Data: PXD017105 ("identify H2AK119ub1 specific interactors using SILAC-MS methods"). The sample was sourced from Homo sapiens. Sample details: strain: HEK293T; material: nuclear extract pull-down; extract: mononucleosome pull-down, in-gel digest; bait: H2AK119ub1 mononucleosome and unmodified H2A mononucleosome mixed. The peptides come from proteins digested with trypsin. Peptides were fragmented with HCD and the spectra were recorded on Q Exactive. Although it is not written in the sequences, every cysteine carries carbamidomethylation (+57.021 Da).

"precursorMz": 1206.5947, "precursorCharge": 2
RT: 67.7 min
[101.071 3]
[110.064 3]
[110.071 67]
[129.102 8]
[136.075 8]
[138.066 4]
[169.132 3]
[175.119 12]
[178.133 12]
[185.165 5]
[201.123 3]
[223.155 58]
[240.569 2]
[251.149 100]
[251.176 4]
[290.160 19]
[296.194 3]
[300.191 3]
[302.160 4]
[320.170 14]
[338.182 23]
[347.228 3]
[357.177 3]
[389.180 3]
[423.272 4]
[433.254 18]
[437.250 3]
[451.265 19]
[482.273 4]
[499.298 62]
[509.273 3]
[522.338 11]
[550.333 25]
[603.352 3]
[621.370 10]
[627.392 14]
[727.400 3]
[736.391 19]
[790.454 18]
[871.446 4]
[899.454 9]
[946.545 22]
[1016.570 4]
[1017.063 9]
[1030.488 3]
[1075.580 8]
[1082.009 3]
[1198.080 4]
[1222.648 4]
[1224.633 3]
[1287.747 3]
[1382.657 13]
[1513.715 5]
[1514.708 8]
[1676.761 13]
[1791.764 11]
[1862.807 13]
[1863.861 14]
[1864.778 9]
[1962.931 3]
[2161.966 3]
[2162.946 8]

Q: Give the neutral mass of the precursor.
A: 2411.175 Da, the result of (m/z minus 1.00728) times 2.

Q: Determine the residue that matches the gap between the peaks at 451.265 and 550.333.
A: The residue mass of valine (V) is 99.068, which matches the gap of 99.068.

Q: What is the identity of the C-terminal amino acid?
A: Arginine, R.

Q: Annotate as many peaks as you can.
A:
y1	175.12
y4	499.30
y5	627.39
y6	790.45
y8	946.55
y9	1075.58
y10	1222.65
y12	1513.72
y13	1676.76
b2	251.15
b3	338.18
b4	451.27
b5	550.33
b6	621.37
b7	736.39
b8	899.45
b9	1030.49
y4-NH3	482.27
b3-H2O	320.17
b4-H2O	433.25
b6-H2O	603.35
a2	223.16
a4	423.27
a5	522.34
precursor-NH3²⁺	1198.08
int(LS)	201.12
int(SLV)	300.19
H immonium	110.07
Y immonium	136.08

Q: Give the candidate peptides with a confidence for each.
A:
#1 HLSLVADYMCFEGVYKPLNR | 99%

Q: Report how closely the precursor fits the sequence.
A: Error -0.7 ppm vs. calculated m/z 1206.5956.

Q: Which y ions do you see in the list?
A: y1, y4, y5, y6, y8, y9, y10, y12 and y13.

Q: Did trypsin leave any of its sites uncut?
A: No missed sites.